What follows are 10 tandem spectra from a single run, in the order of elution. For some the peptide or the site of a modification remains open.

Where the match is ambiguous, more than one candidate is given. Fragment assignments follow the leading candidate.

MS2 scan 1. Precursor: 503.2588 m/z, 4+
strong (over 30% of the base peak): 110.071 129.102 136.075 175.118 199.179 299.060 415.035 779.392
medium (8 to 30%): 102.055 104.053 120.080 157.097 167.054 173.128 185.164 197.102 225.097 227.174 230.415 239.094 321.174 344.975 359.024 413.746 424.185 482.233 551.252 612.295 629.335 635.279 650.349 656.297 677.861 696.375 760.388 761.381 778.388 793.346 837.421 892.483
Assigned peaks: imm. M at 104.053, imm. H at 110.071, y1 at 175.118, a2 at 197.102, b2 at 225.097, y7^2 at 413.746, b5 at 482.233, b6-18 at 551.252, y11^2 at 629.335, b7 at 656.297, y12^2 at 677.861, y6-17 at 696.375
Plausible peptides: {"HSLSGSSPGMKDIPRTPSR": "90%"}
Share of listed intensity explained: 29%
Source protein: Serine/arginine repetitive matrix protein 2 (SRRM2, Q9UQ35)
Observed mass: 2009.006 Da

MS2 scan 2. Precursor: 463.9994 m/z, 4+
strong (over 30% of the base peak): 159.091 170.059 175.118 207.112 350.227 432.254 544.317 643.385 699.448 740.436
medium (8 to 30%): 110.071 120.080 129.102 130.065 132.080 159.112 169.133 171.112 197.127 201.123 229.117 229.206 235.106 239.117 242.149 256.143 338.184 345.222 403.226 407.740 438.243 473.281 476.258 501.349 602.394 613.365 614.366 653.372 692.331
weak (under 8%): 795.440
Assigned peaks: imm. H at 110.071, imm. F at 120.080, y1 at 175.118, y3 at 345.222, y4 at 432.254, b9^2 at 438.243
Plausible peptides: {"GRTPLHAAAFADNVSGLR": "60%"}
Observed mass: 1851.968 Da

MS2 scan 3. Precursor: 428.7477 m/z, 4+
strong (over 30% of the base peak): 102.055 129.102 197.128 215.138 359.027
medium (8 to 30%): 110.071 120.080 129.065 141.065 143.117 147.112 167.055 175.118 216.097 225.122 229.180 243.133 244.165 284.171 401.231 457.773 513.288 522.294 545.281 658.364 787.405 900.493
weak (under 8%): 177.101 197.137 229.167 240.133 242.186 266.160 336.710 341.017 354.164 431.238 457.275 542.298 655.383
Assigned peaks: imm. E at 102.055, imm. H at 110.071, imm. F at 120.080, y1-18 at 129.102, y1 at 147.112, b2 at 242.186, y2-18 at 266.160, y2 at 284.171, y3 at 431.238, b4 at 457.275, y4 at 545.281, y5 at 658.364, y6 at 787.405, y7 at 900.493
Plausible peptides: {"LKSQILELELNFHK": "99%"}
Share of listed intensity explained: 29%
Source protein: Golgin subfamily B member 1 (GOLGB1, Q14789)
Observed mass: 1710.962 Da

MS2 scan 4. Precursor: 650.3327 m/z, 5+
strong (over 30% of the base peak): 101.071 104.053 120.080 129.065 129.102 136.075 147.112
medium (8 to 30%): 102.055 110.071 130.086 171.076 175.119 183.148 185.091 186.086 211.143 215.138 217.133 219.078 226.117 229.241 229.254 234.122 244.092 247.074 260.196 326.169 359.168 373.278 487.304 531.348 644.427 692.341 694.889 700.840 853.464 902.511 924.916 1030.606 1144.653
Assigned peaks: imm. E at 102.055, imm. M at 104.053, imm. H at 110.071, imm. F at 120.080, y1-18 at 129.102, y1-17 at 130.086, y1 at 147.112, int(PS) at 185.091, a2 at 219.078, b2 at 247.074, y2 at 260.196, b7-18^2 at 359.168, y3 at 373.278, y5 at 531.348, y6 at 644.427, y12^2 at 694.889, b14^2 at 700.840, y8 at 902.511, y9 at 1030.606, y10 at 1144.653
Plausible peptides: {"MDTTGKTVLHTGSAPSSSTPFNKEELSAILK": "90%"}
Share of listed intensity explained: 58%
Source protein: Chromodomain-helicase-DNA-binding protein 1 (CHD1, O14646)
Observed mass: 3246.627 Da

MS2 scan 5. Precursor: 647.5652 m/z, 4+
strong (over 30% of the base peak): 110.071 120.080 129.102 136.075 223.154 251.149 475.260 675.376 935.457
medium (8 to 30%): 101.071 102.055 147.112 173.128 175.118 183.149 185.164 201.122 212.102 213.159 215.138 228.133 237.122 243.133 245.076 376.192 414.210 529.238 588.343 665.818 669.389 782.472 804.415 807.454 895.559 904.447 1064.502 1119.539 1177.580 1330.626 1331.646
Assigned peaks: imm. E at 102.055, imm. H at 110.071, imm. Y at 136.075, int(SL-28) at 173.128, y1 at 175.118, int(LV-28) at 185.164, int(SL) at 201.122, int(LV) at 213.159, int(LE-28) at 215.138, a2 at 223.154, int(LE) at 243.133, b2 at 251.149, y3 at 376.192, b3 at 414.210, y4 at 475.260, b4 at 529.238, y5 at 588.343, y6 at 675.376, y7 at 804.415, y8 at 935.457, y9 at 1064.502, y10 at 1177.580
Plausible peptides: {"HLYDTGETKDIHLEMESLVNSR": "99%"}
Share of listed intensity explained: 65%
Source protein: [F-actin]-monooxygenase MICAL3 (MICAL3, Q7RTP6)
Observed mass: 2586.232 Da

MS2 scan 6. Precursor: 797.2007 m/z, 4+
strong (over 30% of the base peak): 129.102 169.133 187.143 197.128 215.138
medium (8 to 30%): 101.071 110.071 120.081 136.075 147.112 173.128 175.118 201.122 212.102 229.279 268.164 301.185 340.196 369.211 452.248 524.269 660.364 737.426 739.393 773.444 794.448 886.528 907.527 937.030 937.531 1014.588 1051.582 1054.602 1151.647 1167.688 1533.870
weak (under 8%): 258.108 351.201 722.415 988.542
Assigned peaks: imm. Q at 101.071, imm. H at 110.071, y1-18 at 129.102, y1 at 147.112, a2 at 187.143, b2-18 at 197.128, y2-17 at 201.122, int(PGG) at 212.102, b2 at 215.138, int(PVA) at 268.164, int(PGGK) at 340.196, int(PVAT) at 369.211, y7 at 660.364, y8 at 773.444, y9 at 886.528, y19^2 at 937.030, y19^2 13C at 937.531, y10 at 1014.588, y22^2 at 1051.582, y11 at 1151.647, y15 at 1533.870
Plausible peptides: {"TIPVATTLSSLGATPGGKPTAIHQLLTNGGLAK": "90%"}
Share of listed intensity explained: 61%
Source protein: KAT8 regulatory NSL complex subunit 3 (KANSL3, Q9P2N6)
Observed mass: 3184.774 Da

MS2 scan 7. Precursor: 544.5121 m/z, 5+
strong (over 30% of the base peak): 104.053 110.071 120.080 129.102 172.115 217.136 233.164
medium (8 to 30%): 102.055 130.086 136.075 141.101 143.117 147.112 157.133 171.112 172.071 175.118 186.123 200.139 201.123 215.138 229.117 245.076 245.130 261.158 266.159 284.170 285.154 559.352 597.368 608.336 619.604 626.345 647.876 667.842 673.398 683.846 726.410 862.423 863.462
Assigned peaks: imm. E at 102.055, imm. M at 104.053, imm. H at 110.071, imm. F at 120.080, y1-18 at 129.102, y1-17 at 130.086, int(LG-28) at 143.117, y1 at 147.112, int(LG) at 171.112, int(GN) at 172.071, int(GK) at 186.123, int(SI) at 201.123, a2 at 217.136, int(LD) at 229.117, int(FI-28) at 233.164, b2 at 245.130, int(FI) at 261.158, y2-18 at 266.159, y2 at 284.170, int(LGN) at 285.154, y5 at 597.368, y6 at 726.410, y7 at 863.462
Plausible peptides: {"MLGNIKFIGELGKLDLIHESILHK": "90%"}
Share of listed intensity explained: 76%
Source protein: Eukaryotic translation initiation factor 4 gamma 2 (EIF4G2, P78344)
Observed mass: 2717.524 Da

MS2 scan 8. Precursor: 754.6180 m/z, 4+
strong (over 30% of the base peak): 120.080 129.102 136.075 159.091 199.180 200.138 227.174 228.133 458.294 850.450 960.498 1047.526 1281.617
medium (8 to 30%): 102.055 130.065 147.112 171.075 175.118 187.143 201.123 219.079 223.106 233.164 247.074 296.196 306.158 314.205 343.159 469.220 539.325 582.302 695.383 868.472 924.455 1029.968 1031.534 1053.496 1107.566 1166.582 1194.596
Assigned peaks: imm. E at 102.055, imm. F at 120.080, y1-18 at 129.102, imm. Y at 136.075, y1 at 147.112, imm. W at 159.091, a2 at 187.143, y4^3 at 201.123, b8-18 at 850.450, b8 at 868.472, b9 at 1031.534, b18-17^2 at 1053.496
Plausible peptides: {"TLLKEDPAYWFLSDENSLEYKYYK": "60%"}
Observed mass: 3014.443 Da
Probably co-isolated: LLSFSPEEFPTLK (2+, m/z 754.40): b2 at 227.174, b3 at 314.205, y4 at 458.294, y8 at 960.498, y9 at 1047.526, y10 at 1194.596

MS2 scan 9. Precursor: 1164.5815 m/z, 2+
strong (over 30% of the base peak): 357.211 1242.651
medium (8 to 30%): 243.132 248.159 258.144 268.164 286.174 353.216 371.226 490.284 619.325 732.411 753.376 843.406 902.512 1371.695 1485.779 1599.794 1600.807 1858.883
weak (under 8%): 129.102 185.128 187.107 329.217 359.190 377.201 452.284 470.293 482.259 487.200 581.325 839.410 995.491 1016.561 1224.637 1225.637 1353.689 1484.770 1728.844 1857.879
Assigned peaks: a3 at 329.217, b3 at 357.211, b4-18 at 452.284, b4 at 470.293, b5-18 at 581.325, b11-18 at 1224.637, b11-17 at 1225.637, b11 at 1242.651, y14 at 1485.779, y15-17 at 1599.794, y15-17 13C at 1600.807, y17 at 1858.883
Plausible peptides: {"GWILEIMSSQPLPMSPPSTTR": "60%"}
Observed mass: 2327.148 Da

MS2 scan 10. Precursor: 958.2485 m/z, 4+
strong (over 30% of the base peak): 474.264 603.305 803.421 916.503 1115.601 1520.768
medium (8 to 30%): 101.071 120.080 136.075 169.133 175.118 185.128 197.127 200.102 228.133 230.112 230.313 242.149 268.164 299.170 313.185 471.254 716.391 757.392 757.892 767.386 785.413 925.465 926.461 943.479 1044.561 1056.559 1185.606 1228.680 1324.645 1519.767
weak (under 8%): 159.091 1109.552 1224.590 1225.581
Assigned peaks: imm. Q at 101.071, imm. Y at 136.075, y1 at 175.118, b2 at 185.128, int(AQ) at 200.102, int(QV) at 228.133, int(QT) at 230.112, int(QL) at 242.149, int(QVA) at 299.170, int(QAL) at 313.185, b5 at 471.254, y4 at 474.264, y5 at 603.305, y6 at 716.391, b8 at 785.413, y7 at 803.421, y8 at 916.503, b10-18 at 925.465, b10-17 at 926.461, b10 at 943.479, y9 at 1044.561, b11 at 1056.559, y10 at 1115.601, b12 at 1185.606, y11 at 1228.680
Plausible peptides: {"IASAQTNVSALETQVAAAVQALADDYLAQLSLEPTTR": "90%"}
Share of listed intensity explained: 76%
Source protein: Trophinin (TRO, Q12816)
Observed mass: 3828.965 Da

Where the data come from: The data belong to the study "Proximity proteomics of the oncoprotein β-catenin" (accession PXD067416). Biological source: Homo sapiens. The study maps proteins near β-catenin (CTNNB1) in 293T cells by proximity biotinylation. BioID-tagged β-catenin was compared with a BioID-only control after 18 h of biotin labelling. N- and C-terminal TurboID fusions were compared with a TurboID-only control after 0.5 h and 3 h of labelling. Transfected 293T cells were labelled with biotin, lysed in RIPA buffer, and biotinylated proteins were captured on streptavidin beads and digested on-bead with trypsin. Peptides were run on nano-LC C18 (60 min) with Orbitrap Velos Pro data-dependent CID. Sample details: strain: HEK293T; material: cells, streptavidin pull-down of biotinylated proteins; treatment: biotin; dose: 500 µM biotin; time: 3 h biotin labelling; medium: DMEM with 10% fetal bovine serum. Protein digestion was performed with trypsin. The instrument was LTQ Orbitrap Velos, and the fragmentation method was HCD.